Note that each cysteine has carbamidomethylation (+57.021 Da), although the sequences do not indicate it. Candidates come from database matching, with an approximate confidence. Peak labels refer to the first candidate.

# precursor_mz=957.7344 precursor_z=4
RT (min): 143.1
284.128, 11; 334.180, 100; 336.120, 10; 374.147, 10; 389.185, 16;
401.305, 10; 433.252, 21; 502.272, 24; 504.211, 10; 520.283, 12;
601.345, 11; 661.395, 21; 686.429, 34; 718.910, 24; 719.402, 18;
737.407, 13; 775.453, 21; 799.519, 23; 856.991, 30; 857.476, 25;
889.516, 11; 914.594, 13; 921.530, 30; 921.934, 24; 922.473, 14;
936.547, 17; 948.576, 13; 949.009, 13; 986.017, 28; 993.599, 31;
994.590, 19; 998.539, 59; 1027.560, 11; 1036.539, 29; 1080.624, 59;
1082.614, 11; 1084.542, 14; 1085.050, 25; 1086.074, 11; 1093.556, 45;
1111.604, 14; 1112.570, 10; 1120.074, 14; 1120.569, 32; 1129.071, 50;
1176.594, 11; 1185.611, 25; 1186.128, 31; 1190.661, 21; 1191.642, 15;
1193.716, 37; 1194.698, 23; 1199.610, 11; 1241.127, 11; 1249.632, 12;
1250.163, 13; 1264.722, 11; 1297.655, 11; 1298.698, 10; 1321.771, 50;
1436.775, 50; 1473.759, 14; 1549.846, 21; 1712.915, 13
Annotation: b3 = 334.180, int. DGY = 336.120, b4 = 433.252, b5-18 = 502.272, b5 = 520.283, b6-18 = 601.345, y13^2 = 661.395, y6 = 686.429, y14^2 = 718.910, y15^2 = 775.453, y7 = 799.519, y16^2 = 856.991, y8 = 936.547, y18^2 = 986.017, y9 = 993.599, y19^2 = 1036.539, y10 = 1080.624, y20-18^2 = 1084.542, y20-17^2 = 1085.050, y20^2 = 1093.556, y21-18^2 = 1120.074, y21-17^2 = 1120.569, y21^2 = 1129.071, y22-18^2 = 1176.594, y22^2 = 1185.611, y11 = 1193.716, y23-17^2 = 1241.127, y23^2 = 1249.632, y12 = 1264.722, y13 = 1321.771, y14 = 1436.775, y15 = 1549.846, y16 = 1712.915
Assignment: GYLVSVDGYMNMQLANTEEYIDGALSGHLGEVLIR - 99%
Molecular formula: C168H263N43O55S2
Precursor mass error: +14.1 ppm
Matched intensity: 64%
Bonds covered: 20 of 34
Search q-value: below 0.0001
From protein: Small nuclear ribonucleoprotein F (SNRPF, P62306)
Residues: 31-65
Order not shown by the fragments: G1-L3, V6-M12, G30-R35

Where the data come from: This sample is of Homo sapiens origin. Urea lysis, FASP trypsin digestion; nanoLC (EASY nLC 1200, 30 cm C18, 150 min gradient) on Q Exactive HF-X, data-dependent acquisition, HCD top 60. The sample: strain: HK-2; material: cells. Enzyme: trypsin. Note that fragmentation was by HCD.